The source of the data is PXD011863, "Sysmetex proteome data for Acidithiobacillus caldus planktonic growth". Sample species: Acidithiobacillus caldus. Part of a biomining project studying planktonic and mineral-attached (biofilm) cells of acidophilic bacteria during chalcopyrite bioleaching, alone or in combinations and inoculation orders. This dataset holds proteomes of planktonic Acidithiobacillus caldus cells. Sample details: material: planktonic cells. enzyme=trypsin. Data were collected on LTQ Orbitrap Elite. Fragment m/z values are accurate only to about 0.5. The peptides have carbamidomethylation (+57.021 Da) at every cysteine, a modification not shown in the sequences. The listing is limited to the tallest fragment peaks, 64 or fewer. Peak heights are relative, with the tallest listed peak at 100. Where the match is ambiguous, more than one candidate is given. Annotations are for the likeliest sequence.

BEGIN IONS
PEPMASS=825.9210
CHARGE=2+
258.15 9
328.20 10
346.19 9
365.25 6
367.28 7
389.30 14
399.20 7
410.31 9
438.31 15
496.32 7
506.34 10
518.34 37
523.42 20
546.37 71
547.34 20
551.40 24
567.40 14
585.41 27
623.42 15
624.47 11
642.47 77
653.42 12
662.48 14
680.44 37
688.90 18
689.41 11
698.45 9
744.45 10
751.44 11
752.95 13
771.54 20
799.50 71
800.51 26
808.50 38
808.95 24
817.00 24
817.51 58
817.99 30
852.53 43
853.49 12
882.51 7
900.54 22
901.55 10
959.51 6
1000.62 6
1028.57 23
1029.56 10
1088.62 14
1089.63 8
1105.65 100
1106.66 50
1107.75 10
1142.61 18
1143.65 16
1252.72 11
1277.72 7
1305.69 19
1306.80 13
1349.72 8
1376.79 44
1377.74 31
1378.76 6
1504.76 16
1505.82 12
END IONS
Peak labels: y3+ +AQK (346.19); y5+ +NY (623.42); y6+ +Q (751.44); y7+ +T (852.53); y10+ +PGV (1105.65); y11+ +F (1252.72); y12++ +A (662.48); b4+ (328.20); b5+ +A (399.20); b6+ +F (546.37); b9+ +PGV (799.50); b10+ +T (900.54); b11+ +Q (1028.57); b12+ +N (1142.61); b13+ +Y (1305.69); b14+ +A (1376.79); b14++ (688.90); b15+ +Q (1504.76); b15++ (752.95); y2-NH3+ (258.15); y10-NH3+ (1088.62); b10-H2O+ (882.51); a6+ (518.34); a9+ (771.54); a11+ (1000.62); a13+ (1277.72); b13++ or y12-H2O++ (653.42); precursor-H2O++ (817.00); b6+ isotope (547.34); b9+ isotope (800.51); y7+ isotope (853.49); b10+ isotope (901.55); b11+ isotope (1029.56); y10-NH3+ isotope (1089.63); y10+ isotope (1106.66); b12+ isotope (1143.65); b13+ isotope (1306.80); b14+ isotope (1377.74); b15+ isotope (1505.82)
Call: GGGRAFPGVTQNYAQK, confident
PTMs: none | Error: +0.0 ppm | Explained intensity: 64% | Bonds covered: 10 of 15 | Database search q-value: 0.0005 | Protein: Large ribosomal subunit protein uL4 (rplD, A0A1E7YR25) | Residues: 105-120 | Protein's organism: Acidithiobacillus caldus | Residues whose order the peaks leave open: G1-R4, P7-V9